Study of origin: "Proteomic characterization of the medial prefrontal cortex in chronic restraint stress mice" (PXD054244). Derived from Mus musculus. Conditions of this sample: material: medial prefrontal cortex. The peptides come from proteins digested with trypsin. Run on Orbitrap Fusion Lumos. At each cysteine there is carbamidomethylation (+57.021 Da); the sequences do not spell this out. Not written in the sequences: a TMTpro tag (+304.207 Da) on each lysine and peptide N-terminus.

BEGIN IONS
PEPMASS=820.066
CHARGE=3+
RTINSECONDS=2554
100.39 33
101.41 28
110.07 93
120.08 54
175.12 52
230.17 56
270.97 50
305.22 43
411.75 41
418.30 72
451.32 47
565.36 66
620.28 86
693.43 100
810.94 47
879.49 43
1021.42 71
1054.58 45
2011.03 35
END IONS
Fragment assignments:
| m/z | ion |
|---|---|
| 175.12 | y1 |
| 620.28 | y5 |
| 1021.42 | y10 |
| 418.30 | b1 |
| 565.36 | b2 |
| 693.43 | b3 |
| 879.49 | b5 |
| 120.08 | imm. F |
| 305.22 | tag ion |
Candidate: LFQEGSTADALGTGADGQMER (0.90)
Cleavages seen: 7 of 20
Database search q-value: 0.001
Source protein: Interleukin-6 receptor subunit beta (Il6st, Q00560)
Location: 866-886
Protein's organism: Mus musculus
Neutral mass: 2457.176 Da
Order not shown by the fragments: E4-G5, S6-L11, G12-D16, G17-E20